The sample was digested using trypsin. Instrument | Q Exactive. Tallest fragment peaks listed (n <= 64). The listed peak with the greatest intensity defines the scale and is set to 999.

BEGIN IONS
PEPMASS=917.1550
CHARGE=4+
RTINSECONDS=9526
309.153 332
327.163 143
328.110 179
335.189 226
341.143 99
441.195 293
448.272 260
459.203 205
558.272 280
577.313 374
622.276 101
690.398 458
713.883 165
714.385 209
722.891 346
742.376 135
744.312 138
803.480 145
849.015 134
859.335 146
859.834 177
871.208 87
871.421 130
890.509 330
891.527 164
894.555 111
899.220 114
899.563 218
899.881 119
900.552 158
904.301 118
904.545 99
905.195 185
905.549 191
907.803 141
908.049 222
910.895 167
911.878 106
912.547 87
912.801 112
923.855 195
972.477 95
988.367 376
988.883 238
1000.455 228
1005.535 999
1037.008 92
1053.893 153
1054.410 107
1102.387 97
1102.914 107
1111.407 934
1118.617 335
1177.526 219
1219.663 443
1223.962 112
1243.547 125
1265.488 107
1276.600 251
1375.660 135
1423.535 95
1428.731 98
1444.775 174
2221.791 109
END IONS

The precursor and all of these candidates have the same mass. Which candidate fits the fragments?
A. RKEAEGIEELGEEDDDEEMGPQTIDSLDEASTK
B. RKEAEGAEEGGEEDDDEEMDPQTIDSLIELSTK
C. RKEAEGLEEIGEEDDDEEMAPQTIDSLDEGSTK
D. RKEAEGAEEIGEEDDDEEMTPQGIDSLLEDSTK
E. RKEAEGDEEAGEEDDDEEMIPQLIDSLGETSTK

B
Matched b and y fragment ions: 1 for A, 24 for B, 1 for C, 4 for D and 1 for E.

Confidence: 0.99
Interpreted peaks: int(PQT-H2O) (309.153), int(PQT) (327.163), y3+ (335.189), int(DPQ) (341.143), y4+ (448.272), y5+ (577.313), b12++ (622.276), y6+ (690.398), y13-H2O++ (713.883), a7+ (714.385), y13++ (722.891), b7+ (742.376), b14++ (744.312), y7+ (803.480), b16++ (859.335), b16++ 13C (859.834), b8+ (871.421), y8+ (890.509), b17++ (923.855), b18++ (988.367), b9+ (1000.455), y9+ (1005.535), b19++ (1053.893), b20++ (1111.407), y10+ (1118.617), y11+ (1219.663), b22++ (1223.962), b12+ (1243.547), b23-H2O++ (1265.488), b26-NH3++ (1423.535), y13+ (1444.775), b20+ (2221.791)